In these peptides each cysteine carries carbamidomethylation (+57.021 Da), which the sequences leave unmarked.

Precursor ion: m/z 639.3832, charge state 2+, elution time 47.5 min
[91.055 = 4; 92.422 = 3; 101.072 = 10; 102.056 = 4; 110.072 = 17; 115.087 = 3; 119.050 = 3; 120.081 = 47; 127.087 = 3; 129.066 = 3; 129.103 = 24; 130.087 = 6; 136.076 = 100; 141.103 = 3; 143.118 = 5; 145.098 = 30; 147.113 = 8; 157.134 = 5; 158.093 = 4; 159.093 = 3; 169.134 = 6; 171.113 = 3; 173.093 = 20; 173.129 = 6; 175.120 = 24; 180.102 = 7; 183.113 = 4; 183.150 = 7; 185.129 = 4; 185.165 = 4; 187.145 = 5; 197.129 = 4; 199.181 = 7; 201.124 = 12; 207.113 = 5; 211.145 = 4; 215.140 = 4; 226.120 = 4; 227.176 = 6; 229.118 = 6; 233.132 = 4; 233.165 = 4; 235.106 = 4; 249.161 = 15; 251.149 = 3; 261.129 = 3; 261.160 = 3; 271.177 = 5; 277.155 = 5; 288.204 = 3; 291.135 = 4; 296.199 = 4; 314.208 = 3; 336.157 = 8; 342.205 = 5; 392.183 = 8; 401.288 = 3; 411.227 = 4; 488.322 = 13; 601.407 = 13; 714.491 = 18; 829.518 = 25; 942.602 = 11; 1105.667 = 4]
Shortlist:
1. TAYLDLLSLIR [0.99]
Calculated monoisotopic mass: 1276.7391 Da | Precursor error: +10.0 ppm | Share of listed intensity explained: 61% | Bond coverage: 9 of 10 | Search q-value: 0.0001
Marked peaks:
[91.055 = 4 ?; 92.422 = 3 ?; 101.072 = 10 ?; 102.056 = 4 ?; 110.072 = 17 ?; 115.087 = 3 ?; 119.050 = 3 ?; 120.081 = 47 ?; 127.087 = 3 ?; 129.066 = 3 ?; 129.103 = 24 ?; 130.087 = 6 ?; 136.076 = 100 immonium Y; 141.103 = 3 ?; 143.118 = 5 ?; 145.098 = 30 a(2); 147.113 = 8 ?; 157.134 = 5 ?; 158.093 = 4 y(1)-17; 159.093 = 3 ?; 169.134 = 6 ?; 171.113 = 3 ?; 173.093 = 20 b(2); 173.129 = 6 internal-LS-28; 175.120 = 24 y(1); 180.102 = 7 ?; 183.113 = 4 internal-LS-18; 183.150 = 7 ?; 185.129 = 4 ?; 185.165 = 4 ?; 187.145 = 5 ?; 197.129 = 4 ?; 199.181 = 7 internal-LL-28; 201.124 = 12 internal-LS; 207.113 = 5 ?; 211.145 = 4 ?; 215.140 = 4 ?; 226.120 = 4 ?; 227.176 = 6 internal-LL; 229.118 = 6 internal-LD; 233.132 = 4 ?; 233.165 = 4 ?; 235.106 = 4 ?; 249.161 = 15 internal-YL-28; 251.149 = 3 ?; 261.129 = 3 ?; 261.160 = 3 ?; 271.177 = 5 y(2)-17; 277.155 = 5 internal-YL; 288.204 = 3 y(2); 291.135 = 4 ?; 296.199 = 4 internal-LLS-18; 314.208 = 3 internal-LLS; 336.157 = 8 b(3); 342.205 = 5 internal-LDL; 392.183 = 8 internal-YLD; 401.288 = 3 y(3); 411.227 = 4 ?; 488.322 = 13 y(4); 601.407 = 13 y(5); 714.491 = 18 y(6); 829.518 = 25 y(7); 942.602 = 11 y(8); 1105.667 = 4 y(9)]

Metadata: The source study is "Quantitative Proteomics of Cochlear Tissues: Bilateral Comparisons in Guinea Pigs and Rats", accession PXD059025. The study covers Rattus norvegicus and Cavia porcellus. The sample: run type: fraction series; material: cochlea (whole tissue); health: healthy; extract: SDS-PAGE in-gel trypsin digest; fraction: gel slice 4. The digest was prepared with trypsin. The spectra come from Q Exactive, and fragmentation was by HCD.